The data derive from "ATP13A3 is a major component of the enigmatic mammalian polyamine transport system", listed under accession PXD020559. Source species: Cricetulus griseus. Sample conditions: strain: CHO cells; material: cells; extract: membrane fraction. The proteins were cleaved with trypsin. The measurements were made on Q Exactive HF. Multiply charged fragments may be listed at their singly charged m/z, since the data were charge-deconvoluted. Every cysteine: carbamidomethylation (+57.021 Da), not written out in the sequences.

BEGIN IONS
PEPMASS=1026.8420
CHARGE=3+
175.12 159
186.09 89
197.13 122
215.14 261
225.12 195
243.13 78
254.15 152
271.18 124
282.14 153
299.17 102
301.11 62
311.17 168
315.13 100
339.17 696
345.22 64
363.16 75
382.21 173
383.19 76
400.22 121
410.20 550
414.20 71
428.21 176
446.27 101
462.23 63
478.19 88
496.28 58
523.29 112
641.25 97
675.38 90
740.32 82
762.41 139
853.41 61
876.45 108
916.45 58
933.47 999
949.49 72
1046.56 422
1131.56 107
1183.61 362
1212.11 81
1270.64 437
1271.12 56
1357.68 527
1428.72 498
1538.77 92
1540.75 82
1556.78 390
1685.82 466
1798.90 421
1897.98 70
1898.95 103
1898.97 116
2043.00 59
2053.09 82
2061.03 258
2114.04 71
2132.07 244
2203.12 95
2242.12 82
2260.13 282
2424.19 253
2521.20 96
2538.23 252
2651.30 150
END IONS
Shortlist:
  ELGGAIDYGAAYVLEQASSHIGNSTQTAVR [0.99]
PTMs: none
Calculated monoisotopic mass: 3077.5054 Da
Mass error: -0.4 ppm
Share of listed intensity explained: 80%
Bonds covered: 24 of 29
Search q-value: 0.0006
Protein's organism: Cricetulus griseus
Precursor neutral mass: 3077.504 Da
Order not fixed by the main ion series: E1-L2, G3-A5, T25-Q26, A28-V29
Explained peaks:
y1: 175.12
int GGA: 186.09
a2: 215.14
b2-H2O: 225.12
b2: 243.13
b3-H2O: 282.14
int LGGA: 299.17
b4-H2O: 339.17
y3: 345.22
int YGAA: 363.16
a5: 400.22
b5-H2O: 410.20
b5: 428.21
y4: 446.27
b6-H2O: 523.29
y6: 675.38
y7: 762.41
y8: 876.45
y9-NH3: 916.45
y9: 933.47
y18++: 949.49
y10: 1046.56
y11: 1183.61
y23++: 1212.11
y12: 1270.64
y13: 1357.68
y14: 1428.72
y15-H2O: 1538.77
y15: 1556.78
y16: 1685.82
y17: 1798.90
y18: 1897.98
y19: 2061.03
y20-H2O: 2114.04
y20: 2132.07
y21: 2203.12
y22-H2O: 2242.12
y22: 2260.13
y24-NH3: 2521.20
y24: 2538.23
y25: 2651.30